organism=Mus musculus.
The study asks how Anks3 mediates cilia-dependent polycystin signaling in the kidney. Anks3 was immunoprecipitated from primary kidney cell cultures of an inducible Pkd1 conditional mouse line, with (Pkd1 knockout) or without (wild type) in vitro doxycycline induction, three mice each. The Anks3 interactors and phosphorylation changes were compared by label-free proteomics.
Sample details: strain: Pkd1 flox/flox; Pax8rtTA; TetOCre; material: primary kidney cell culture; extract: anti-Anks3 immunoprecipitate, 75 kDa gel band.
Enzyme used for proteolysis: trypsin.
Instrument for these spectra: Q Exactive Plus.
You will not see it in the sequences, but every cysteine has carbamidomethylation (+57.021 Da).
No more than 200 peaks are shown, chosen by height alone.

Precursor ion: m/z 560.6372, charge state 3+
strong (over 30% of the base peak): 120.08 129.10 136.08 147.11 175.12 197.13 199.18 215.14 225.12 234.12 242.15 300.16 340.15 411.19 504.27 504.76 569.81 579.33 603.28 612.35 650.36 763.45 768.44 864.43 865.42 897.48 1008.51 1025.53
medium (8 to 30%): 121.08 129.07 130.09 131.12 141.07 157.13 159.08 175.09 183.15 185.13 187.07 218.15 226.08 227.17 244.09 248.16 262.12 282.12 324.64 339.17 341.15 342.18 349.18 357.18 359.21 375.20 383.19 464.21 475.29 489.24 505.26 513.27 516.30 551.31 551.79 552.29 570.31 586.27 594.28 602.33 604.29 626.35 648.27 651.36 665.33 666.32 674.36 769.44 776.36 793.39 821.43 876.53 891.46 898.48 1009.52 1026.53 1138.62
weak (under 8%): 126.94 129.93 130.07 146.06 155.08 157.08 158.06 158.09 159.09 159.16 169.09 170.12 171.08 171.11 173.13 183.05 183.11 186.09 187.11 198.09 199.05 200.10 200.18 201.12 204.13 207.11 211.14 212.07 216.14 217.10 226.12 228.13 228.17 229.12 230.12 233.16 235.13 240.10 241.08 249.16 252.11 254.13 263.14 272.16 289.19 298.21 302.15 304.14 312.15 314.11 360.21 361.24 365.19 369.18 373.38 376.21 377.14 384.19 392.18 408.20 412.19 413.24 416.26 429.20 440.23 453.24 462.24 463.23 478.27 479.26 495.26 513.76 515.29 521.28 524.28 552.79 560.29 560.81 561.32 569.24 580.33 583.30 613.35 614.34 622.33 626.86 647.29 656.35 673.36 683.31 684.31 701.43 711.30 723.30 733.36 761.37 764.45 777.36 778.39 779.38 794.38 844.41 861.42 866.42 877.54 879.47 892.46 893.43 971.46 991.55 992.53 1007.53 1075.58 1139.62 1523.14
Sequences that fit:
#1 ELDAIIQEGVHNITK, 99%
Molecular formula: C73H122N20O25
Precursor error: +0.5 ppm
Taxon: Mus musculus
Observed mass: 1678.890 Da
Peak assignments:
  340.15 b3-H2O
  215.14 a2
  225.12 b2-H2O
  768.44 y7
  504.76 y9-NH3²⁺
  897.48 y8
  411.19 b4-H2O
  300.16 internal-LDA
  612.35 y5
  569.81 y10²⁺
  1008.51 y9-NH3
  147.11 y1
  504.27 y9-H2O²⁺
  129.10 y1-H2O
  1025.53 y9
  248.16 y2
  1138.62 y10
  130.09 y1-NH3
  475.29 y4
  898.48 y8 M+1
  626.35 y11²⁺
  505.26 y9-NH3²⁺ M+1
  570.31 y10²⁺ M+1
  513.27 y9²⁺
  341.15 b3-H2O M+1
  1007.53 y9-H2O
  879.47 y8-H2O
  413.24 internal-LDAI
  613.35 y5 M+1
  524.28 b5-H2O
  440.23 y8-H2O²⁺
  1139.62 y10 M+1
  412.19 b4-H2O M+1
  429.20 b4
  298.21 internal-AII
  361.24 y3
  216.14 a2 M+1
  626.86 y11²⁺ M+1
Further peaks fit a co-eluting peptide: QDLLAYLQR (2+), giving y1 175.12, b2 244.09, b3 357.18, y3 416.26, y4 579.33, y5 650.36, y6 763.45, y7 876.53